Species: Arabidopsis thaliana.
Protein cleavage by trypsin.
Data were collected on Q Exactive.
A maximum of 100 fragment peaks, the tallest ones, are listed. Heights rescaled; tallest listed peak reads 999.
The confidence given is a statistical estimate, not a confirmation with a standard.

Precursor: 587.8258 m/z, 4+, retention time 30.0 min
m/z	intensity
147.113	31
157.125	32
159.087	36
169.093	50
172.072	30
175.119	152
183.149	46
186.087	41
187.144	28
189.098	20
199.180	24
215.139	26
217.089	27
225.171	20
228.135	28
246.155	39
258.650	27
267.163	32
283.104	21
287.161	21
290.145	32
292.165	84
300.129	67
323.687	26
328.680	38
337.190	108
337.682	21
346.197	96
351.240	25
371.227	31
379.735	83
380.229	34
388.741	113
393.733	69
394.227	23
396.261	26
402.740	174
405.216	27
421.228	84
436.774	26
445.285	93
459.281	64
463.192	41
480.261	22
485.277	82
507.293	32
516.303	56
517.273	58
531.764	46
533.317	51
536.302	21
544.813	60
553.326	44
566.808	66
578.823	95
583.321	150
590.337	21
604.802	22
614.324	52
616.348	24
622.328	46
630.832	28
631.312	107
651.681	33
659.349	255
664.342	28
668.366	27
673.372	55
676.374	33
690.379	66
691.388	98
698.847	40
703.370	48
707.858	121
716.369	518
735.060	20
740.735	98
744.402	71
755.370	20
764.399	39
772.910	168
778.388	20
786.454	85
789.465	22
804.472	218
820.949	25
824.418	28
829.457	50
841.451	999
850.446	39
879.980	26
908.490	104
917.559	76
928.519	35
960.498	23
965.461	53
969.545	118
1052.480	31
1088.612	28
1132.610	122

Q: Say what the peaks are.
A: 175.12 [y1 +R], 290.15 [y2 +D], 517.27 [y4 +NL], 631.31 [y5 +N], 744.40 [y6 +L], 841.45 [y7 +P], 421.23 [y7^2], 969.55 [y8 +K], 485.28 [y8^2], 1132.61 [y9 +Y], 566.81 [y9^2], 630.83 [y10^2 +Q], 659.35 [y11^2 +G], 716.37 [y12^2 +N], 772.91 [y13^2 +I], 829.46 [y14^2 +L], 879.98 [y15^2 +T], 908.49 [y16^2 +G], 651.68 [y17^3 +H], 740.74 [y20^3 +GPL], 396.26 [b4], 533.32 [b5 +H], 267.16 [b5^2], 590.34 [b6 +G], 691.39 [b7 +T], 346.20 [b7^2], 804.47 [b8 +L], 402.74 [b8^2], 917.56 [b9 +I], 459.28 [b9^2], 516.30 [b10^2 +N], 1088.61 [b11 +G], 544.81 [b11^2], 690.38 [b13^2 +QY], 824.42 [y7-NH3], 622.33 [y10-NH3^2], 707.86 [y12-NH3^2], 764.40 [y13-NH3^2], 258.65 [b5-NH3^2], 287.16 [b6-NH3^2], 673.37 [b7-H2O], 337.19 [b7-H2O^2], 337.68 [b7-NH3^2], 786.45 [b8-H2O], 393.73 [b8-H2O^2], 394.23 [b8-NH3^2], 507.29 [b10-H2O^2], 536.30 [b11-NH3^2], 583.32 [precursor-H2O^4], 172.07 [internal-NG], 186.09 [internal-GQ], 187.14 [internal-TL-CO], 215.14 [internal-TL], 228.14 [internal-IN], 292.17 [internal-YK], 300.13 [internal-NGQ], 463.19 [internal-NGQY]

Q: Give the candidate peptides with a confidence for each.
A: KGPLHGTLINGQYKPLNNLDR
Conf.: 99%

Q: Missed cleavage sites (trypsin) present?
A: No cut occurred after K1, so the count is 1.

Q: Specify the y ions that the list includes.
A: y1, y2, y4, y5, y6, y7, y8, y9, y10, y11, y12, y13, y14, y15, y16, y17 and y20.

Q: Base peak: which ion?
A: Ion y7 is the peak at m/z 841.451: the last 7 residues (PLNNLDR), charge 1+.

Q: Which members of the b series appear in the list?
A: b4, b5, b6, b7, b8, b9, b10, b11 and b13.